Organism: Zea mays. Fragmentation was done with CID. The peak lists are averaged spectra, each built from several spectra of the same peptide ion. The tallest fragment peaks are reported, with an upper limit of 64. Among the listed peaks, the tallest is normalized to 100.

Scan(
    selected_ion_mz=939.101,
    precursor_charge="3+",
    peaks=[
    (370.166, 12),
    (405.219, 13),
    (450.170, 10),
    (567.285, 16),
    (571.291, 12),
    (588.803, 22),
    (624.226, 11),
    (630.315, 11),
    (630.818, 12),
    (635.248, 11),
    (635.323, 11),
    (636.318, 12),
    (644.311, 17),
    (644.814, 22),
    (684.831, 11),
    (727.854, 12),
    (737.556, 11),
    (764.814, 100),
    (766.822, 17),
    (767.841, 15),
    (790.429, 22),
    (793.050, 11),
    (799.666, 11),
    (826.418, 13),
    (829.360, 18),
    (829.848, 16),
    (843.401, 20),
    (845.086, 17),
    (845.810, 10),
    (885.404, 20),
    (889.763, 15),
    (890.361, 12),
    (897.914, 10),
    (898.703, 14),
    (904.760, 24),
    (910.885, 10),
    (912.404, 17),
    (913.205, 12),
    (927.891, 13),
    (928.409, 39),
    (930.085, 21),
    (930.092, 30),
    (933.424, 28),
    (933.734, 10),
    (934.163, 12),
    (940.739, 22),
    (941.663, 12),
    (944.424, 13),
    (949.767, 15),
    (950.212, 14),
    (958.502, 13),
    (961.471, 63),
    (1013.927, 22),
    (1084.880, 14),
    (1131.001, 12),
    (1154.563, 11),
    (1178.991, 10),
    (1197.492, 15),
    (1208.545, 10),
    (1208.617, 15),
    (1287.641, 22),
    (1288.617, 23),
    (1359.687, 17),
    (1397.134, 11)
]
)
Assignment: GPLHVWVGDPTQPNGEDMGNFYSAAR
Conf.: possible
Annotation:
- y5, 567.285
- y8, 885.404
- y14(2+), 764.814
- y17(2+), 927.891
- y19(2+), 1013.927
- b4, 405.219
- b9, 961.471
- b12, 1287.641
- b12(2+), 644.311
- b11-18(2+), 571.291
- b12-18(2+), 635.323
- b22-18(2+), 1197.492
- p-17(3+), 933.424
- int MGNF, 450.170
- b12(2+) M+1, 644.814